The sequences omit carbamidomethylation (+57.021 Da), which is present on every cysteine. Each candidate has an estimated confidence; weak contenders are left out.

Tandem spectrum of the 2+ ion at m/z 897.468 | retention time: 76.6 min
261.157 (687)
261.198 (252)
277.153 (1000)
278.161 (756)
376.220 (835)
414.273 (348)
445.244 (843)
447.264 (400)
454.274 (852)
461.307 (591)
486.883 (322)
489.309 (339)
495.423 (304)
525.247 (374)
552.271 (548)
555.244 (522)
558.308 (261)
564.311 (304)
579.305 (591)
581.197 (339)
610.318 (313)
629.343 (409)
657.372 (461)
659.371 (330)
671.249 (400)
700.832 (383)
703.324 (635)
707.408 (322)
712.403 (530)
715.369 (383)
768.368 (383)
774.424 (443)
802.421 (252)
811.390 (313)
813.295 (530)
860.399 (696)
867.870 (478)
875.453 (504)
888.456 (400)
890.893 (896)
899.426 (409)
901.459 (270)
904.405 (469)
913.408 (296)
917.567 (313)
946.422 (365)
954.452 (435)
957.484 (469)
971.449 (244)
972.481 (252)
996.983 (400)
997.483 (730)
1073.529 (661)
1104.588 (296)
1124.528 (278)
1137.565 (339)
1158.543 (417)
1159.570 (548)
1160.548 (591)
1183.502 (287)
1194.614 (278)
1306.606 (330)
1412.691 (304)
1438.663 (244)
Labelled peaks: 657.372: y5 | 957.484: y8 | 1158.543: y10 | 277.153: b2 | 376.220: b3 | 489.309: b4 | 1137.565: b10 | 454.274: y4-NH3 | 1306.606: b11-NH3 | 888.456: parent-H2O 2+
Peptide call: LYVIFSNGDQWNPIK
Confidence: probable
Competing matches: none
Modifications: none | Elemental formula: C85H124N20O23 | Cleavages seen: 6 of 14 | Source protein: Hypothetical lipoprotein (Fjoh_1394, A5FK45) | Protein positions: 270-284 | Organism: Flavobacterium johnsoniae

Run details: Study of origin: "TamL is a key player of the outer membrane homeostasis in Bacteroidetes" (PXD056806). The sample was obtained from Flavobacterium johnsoniae. Sample conditions: medium: CYE medium. Cleaved with trypsin. The mass spectrometer was timsTOF Pro.